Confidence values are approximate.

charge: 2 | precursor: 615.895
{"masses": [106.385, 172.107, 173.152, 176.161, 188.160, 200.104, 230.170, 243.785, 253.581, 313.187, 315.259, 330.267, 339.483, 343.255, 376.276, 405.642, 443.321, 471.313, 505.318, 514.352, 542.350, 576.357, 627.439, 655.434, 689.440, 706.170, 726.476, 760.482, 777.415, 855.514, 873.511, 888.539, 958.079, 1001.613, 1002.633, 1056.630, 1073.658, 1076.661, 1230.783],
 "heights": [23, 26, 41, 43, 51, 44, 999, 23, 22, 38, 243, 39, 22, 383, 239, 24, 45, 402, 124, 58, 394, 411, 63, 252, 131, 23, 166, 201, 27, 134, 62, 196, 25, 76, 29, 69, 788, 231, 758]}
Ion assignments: {"376.28": "y_1", "505.32": "y_2", "576.36": "y_3", "689.44": "y_4", "760.48": "y_5", "888.54": "y_6", "343.26": "b_1", "471.31": "b_2", "542.35": "b_3", "655.43": "b_4", "726.48": "b_5", "855.51": "b_6", "315.26": "a_1", "443.32": "a_2", "514.35": "a_3", "627.44": "a_4", "1230.78": "precursor", "172.11": "internal QA-CO", "200.10": "internal QA", "313.19": "internal QAI", "230.17": "whole tag"}
Leading candidate: [TMT6plex]-LQAIAEK[TMT6plex]
ID confidence: high, 98%
Modified residues: a TMT 6/10/11-plex tag on the N-terminus and a TMT 6/10/11-plex tag on K7
Molecular formula: C50[13C]8H101N11[15N]2O15
Calculated monoisotopic mass: 1229.7749 Da
Bonds covered: 6 of 6
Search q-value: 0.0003
Observed mass: 1229.775 Da
Order not shown by the fragments: none

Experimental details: Organism(s): Mus musculus. Sample conditions: material: brain myelin; mixed conditions: wild type and FA2H knockout at 6, 13 and 17 months. Protein cleavage by trypsin. Instrument = LTQ Orbitrap Velos. Processing: isotope clusters collapsed and converted to charge 1; other peaks left as measured.